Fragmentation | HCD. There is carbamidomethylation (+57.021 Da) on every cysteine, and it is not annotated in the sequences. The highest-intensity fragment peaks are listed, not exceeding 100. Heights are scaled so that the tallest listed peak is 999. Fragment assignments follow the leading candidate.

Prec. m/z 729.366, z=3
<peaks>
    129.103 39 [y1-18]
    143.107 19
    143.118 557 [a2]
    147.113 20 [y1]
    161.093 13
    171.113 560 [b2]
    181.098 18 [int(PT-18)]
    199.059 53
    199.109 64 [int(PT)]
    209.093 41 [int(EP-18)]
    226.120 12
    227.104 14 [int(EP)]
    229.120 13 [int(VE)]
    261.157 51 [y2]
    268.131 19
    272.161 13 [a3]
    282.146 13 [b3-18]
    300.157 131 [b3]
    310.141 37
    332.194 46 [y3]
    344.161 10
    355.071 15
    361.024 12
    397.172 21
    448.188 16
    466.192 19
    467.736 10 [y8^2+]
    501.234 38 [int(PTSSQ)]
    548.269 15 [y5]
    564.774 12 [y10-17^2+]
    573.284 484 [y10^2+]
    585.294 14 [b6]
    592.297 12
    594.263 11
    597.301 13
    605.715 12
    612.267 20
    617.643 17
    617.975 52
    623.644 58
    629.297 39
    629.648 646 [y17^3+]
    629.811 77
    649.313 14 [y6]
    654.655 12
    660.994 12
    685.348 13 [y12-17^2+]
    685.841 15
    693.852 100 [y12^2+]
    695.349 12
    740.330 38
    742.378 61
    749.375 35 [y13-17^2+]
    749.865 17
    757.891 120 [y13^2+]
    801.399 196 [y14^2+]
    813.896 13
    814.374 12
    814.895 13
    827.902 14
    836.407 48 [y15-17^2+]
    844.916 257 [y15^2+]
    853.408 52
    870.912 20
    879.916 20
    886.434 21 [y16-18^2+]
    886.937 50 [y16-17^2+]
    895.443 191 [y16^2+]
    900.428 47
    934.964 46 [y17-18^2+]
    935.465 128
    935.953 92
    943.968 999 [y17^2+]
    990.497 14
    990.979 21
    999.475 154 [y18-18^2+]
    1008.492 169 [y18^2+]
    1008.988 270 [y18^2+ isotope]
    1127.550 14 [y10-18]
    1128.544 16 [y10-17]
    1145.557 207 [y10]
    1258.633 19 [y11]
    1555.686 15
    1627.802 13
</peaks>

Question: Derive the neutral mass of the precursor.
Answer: 2185.076 Da; that is (m/z − 1.00728) times 3.

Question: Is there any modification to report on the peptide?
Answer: No, none.

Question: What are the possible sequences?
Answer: AVEPTSSQQIPNRETSEANK (prob. 99%)